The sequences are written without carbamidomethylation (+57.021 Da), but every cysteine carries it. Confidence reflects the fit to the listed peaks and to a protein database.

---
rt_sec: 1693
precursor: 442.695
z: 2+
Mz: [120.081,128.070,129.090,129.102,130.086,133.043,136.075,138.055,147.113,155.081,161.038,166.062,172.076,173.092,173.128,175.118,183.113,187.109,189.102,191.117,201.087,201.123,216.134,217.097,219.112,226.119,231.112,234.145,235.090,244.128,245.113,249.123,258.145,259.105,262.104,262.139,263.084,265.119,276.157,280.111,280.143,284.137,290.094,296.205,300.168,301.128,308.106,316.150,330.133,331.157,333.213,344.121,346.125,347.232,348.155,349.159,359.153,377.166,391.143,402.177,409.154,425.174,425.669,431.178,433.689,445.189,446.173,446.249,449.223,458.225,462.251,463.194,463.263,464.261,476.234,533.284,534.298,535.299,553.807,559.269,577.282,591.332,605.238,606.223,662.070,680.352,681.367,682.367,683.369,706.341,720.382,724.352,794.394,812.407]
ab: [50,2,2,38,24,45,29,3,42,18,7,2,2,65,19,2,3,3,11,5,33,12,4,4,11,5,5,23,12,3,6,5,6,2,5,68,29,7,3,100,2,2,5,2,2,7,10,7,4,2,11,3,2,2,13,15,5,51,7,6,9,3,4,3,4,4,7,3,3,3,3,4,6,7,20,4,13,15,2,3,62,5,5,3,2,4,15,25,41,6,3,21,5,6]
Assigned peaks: 280.111 is a2+ | 262.139 is y2+ | 577.282 is y5+ | 377.166 is y3+ | 120.081 is Imm-F | 133.043 is a1+ | 147.113 is y1+ | 129.102 is y1-H2O+ | 130.086 is y1-NH3+ | 724.352 is y6+ | 476.234 is y4+ | 173.128 is internal-TV-CO | 201.123 is internal-TV | 308.106 is b2+ | 409.154 is b3+ | 316.150 is internal-TVD | 391.143 is b3-H2O+ | 245.113 is y2-NH3+ | 706.341 is y6-H2O+ | 605.238 is b5-H2O+ | 249.123 is internal-FT | 359.153 is y3-H2O+ | 290.094 is b2-H2O+ | 231.112 is internal-FT-H2O | 433.689 is precursor-H2O++ | 431.178 is internal-TVDD | 559.269 is y5-H2O+ | 244.128 is y2-H2O+ | 458.225 is y4-H2O+ | 183.113 is internal-TV-H2O | 280.143 is y5-H2O++
First choice: CFTVDDK - 0.99
Protein match: Complement factor B (CFB, P00751)
Residues: 527-533
Observed mass: 883.375 Da

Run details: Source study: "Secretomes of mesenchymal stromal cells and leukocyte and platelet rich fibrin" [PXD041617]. Taxonomy: Homo sapiens. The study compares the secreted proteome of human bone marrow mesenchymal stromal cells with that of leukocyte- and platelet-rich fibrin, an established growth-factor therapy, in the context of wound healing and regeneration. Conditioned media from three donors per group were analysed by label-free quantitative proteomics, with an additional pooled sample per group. Digestion of the proteins employed trypsin. Recorded with HCD fragmentation (instrument: LTQ Orbitrap Elite).